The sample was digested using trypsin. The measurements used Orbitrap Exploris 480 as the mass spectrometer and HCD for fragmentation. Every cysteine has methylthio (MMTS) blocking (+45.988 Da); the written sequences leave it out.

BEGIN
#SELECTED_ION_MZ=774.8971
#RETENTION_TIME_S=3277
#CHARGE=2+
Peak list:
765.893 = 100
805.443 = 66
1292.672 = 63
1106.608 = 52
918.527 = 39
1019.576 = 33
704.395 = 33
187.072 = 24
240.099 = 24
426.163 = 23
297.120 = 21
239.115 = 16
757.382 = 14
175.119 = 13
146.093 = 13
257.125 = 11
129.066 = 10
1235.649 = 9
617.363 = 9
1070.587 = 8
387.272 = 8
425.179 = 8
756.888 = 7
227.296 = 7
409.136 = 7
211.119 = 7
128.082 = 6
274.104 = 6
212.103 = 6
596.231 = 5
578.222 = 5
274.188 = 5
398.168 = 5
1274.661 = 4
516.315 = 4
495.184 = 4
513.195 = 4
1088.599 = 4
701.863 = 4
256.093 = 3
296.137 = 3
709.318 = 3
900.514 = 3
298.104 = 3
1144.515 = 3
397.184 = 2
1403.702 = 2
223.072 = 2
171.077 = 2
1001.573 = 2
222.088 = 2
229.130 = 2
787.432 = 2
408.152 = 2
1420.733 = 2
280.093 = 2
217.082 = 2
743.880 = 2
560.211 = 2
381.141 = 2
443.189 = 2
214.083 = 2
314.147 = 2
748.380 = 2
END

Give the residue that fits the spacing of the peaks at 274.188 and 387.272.
Peak-to-peak difference 113.084; matches leucine or isoleucine (L/I), residue mass 113.084.

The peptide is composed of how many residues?
Residue count: 14.

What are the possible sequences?
  QQGESTLTSTEIVR (99%)

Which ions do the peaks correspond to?
175.12 y1 | 187.07 internal-GE | 217.08 internal-ES | 229.13 a2 | 239.12 b2-H2O | 240.10 b2-NH3 | 256.09 internal-GES-H2O | 257.13 b2 | 274.10 internal-GES | 274.19 y2 | 296.14 b3-H2O | 297.12 b3-NH3 | 314.15 b3 | 387.27 y3 | 425.18 b4-H2O | 426.16 b4-NH3 | 443.19 b4 | 513.20 b5-NH3 | 516.32 y4 | 617.36 y5 | 701.86 y13-H2O++ | 704.40 y6 | 765.89 prec-H2O++ | 787.43 y7-H2O | 805.44 y7 | 900.51 y8-H2O | 918.53 y8 | 1001.57 y9-H2O | 1019.58 y9 | 1088.60 y10-H2O | 1106.61 y10 | 1144.52 b11-H2O | 1235.65 y11 | 1274.66 y12-H2O | 1292.67 y12 | 1403.70 y13-NH3 | 1420.73 y13

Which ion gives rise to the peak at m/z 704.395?
At m/z 704.395 the ion is y6, which denotes the last 6 residues (STEIVR), charge 1+.

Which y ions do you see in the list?
y1, y2, y3, y4, y5, y6, y7, y8, y9, y10, y11, y12 and y13.